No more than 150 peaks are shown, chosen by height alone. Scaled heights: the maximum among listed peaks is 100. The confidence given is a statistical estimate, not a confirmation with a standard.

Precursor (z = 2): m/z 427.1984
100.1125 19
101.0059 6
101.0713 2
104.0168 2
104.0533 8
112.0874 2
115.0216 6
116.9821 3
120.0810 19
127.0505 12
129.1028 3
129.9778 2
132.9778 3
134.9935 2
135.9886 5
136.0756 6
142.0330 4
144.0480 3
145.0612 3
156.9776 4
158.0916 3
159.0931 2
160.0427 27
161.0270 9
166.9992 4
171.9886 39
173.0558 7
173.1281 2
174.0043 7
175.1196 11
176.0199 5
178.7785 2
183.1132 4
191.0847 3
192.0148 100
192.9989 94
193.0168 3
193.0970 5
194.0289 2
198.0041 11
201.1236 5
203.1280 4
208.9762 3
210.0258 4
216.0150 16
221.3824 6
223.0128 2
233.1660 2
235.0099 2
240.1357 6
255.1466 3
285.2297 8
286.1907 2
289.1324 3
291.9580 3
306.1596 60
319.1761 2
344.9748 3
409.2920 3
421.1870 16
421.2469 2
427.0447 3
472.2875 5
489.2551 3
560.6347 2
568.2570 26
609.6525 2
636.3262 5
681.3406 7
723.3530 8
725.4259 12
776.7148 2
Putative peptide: GDLFDMR [near certain]
PTMs: none
Error: +2.6 ppm
Bond coverage: 5 of 6
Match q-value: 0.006
Order taken from the database: G1-D2
Fragment assignments: 175.1196 y1, 306.1596 y2, 421.1870 y3, 568.2570 y4, 681.3406 y5, 173.0558 b2, 158.0916 y1-NH3, 289.1324 y2-NH3, 145.0612 a2, 104.0533 M immonium, 112.0874 R-NH3 immonium, 120.0810 F immonium

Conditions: enzyme=trypsin. Spectrometer: Orbitrap Fusion. Fragment m/z values are singly charged equivalents where a charge could be assigned, and as recorded otherwise.